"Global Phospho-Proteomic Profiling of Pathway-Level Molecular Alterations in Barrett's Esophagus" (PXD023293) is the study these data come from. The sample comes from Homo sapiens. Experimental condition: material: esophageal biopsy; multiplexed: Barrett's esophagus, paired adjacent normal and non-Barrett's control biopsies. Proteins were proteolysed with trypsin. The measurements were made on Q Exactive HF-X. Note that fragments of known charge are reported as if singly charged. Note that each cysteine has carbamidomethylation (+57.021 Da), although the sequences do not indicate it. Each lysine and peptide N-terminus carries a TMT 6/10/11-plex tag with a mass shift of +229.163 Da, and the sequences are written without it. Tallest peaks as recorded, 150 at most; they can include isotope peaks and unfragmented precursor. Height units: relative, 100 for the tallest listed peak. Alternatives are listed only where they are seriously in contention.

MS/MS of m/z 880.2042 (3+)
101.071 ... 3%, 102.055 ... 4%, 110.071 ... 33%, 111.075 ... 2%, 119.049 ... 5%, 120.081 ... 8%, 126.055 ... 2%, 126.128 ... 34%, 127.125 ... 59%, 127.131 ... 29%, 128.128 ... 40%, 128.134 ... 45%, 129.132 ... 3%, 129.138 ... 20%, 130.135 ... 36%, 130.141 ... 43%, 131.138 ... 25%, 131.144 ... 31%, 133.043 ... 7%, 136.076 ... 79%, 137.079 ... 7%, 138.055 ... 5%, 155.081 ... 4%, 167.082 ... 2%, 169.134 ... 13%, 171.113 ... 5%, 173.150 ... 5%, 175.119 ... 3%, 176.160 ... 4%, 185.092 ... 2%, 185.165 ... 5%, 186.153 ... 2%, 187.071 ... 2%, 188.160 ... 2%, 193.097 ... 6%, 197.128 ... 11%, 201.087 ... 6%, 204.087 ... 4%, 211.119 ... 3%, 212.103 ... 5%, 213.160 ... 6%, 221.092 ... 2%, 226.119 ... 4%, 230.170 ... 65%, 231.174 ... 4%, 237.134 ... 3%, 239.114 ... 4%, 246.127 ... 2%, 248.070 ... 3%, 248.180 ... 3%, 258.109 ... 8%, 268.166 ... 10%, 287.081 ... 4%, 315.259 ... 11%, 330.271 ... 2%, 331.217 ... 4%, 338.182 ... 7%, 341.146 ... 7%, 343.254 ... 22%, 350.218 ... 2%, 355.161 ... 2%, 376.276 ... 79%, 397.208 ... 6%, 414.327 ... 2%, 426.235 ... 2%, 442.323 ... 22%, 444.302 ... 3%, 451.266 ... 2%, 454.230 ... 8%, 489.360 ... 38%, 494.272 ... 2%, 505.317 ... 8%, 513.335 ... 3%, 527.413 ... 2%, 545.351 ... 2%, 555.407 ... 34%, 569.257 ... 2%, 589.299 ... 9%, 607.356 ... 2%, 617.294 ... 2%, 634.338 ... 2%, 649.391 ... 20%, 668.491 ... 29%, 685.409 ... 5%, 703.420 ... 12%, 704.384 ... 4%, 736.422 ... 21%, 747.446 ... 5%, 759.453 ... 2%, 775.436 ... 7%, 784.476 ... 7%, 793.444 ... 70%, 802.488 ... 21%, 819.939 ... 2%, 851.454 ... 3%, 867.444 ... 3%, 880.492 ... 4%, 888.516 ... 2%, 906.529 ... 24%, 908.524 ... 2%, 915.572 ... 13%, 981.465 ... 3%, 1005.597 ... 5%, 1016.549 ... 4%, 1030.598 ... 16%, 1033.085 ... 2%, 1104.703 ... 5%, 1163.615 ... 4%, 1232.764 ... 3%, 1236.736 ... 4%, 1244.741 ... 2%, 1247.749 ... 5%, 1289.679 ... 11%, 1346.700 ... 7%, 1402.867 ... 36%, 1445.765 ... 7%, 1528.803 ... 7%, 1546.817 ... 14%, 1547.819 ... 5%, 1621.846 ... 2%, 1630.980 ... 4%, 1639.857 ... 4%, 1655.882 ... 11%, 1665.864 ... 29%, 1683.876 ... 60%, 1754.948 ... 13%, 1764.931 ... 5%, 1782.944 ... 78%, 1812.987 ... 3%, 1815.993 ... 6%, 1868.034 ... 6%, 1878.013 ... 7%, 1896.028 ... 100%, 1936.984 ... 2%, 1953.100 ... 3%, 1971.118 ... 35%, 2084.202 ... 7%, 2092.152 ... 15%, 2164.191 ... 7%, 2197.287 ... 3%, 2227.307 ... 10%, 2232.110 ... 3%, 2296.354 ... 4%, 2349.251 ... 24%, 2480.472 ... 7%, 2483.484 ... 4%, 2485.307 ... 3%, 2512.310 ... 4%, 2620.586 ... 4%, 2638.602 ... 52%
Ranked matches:
* IVLLPNEIDGLQKLEEK | 99%
Calculated monoisotopic mass: 2637.5925 Da; Bond coverage: 12 of 16; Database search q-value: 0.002; Cleavage: one end was not made by the enzyme
Peak identities: imm. Q 101.071 | imm. E 102.055 | reporter 126.128 | reporter 127.125 | reporter 127.131 | reporter 128.128 | reporter 128.134 | reporter 129.132 | reporter 129.138 | reporter 130.135 | reporter 130.141 | reporter 131.138 | reporter 131.144 | tag ion 230.170 | tag ion iso1 231.174 | a1 315.259 | internal PNE 341.146 | b1 343.254 | y1 376.276 | a2 414.327 | b2 442.323 | internal LPNE 454.230 | y2 505.317 | a3 527.413 | b3 555.407 | internal PNEID 569.257 | b4 668.491 | y4 747.446 | y9++ 759.453 | y5 1104.703 | y6 1232.764 | b9 1236.736 | y8 1402.867 | y10 1630.980 | y13-H2O 1953.100 | y13 1971.118 | y14 2084.202 | y15 2197.287 | y16 2296.354 | precursor 2638.602